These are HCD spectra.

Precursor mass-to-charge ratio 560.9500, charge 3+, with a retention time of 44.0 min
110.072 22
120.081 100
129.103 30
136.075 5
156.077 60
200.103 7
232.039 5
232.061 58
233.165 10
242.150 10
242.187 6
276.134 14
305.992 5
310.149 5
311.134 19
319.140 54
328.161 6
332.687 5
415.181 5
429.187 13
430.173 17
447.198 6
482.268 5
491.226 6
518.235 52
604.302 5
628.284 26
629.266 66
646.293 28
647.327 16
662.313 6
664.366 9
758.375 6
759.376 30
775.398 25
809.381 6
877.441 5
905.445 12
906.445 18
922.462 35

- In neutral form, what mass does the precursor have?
  Take the m/z, subtract 1.00728, multiply what remains by 3, and you get 1679.828 Da.

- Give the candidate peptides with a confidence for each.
  IKEEFQFLQAQYH 99%

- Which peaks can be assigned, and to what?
  imm H at 110.072; imm F at 120.081; imm Y at 136.075; y1 at 156.077; internal-QA at 200.103; internal-LQ at 242.150; b2 at 242.187; internal-FQ at 276.134; y2 at 319.140; internal-QAQ at 328.161; y3-18 at 429.187; y3-17 at 430.173; y3 at 447.198; internal-QAQY at 491.226; y4 at 518.235; y5-17 at 629.266; y5 at 646.293; b6-17 at 758.375; y6 at 759.376; b6 at 775.398; b7-17 at 905.445; y7 at 906.445; b7 at 922.462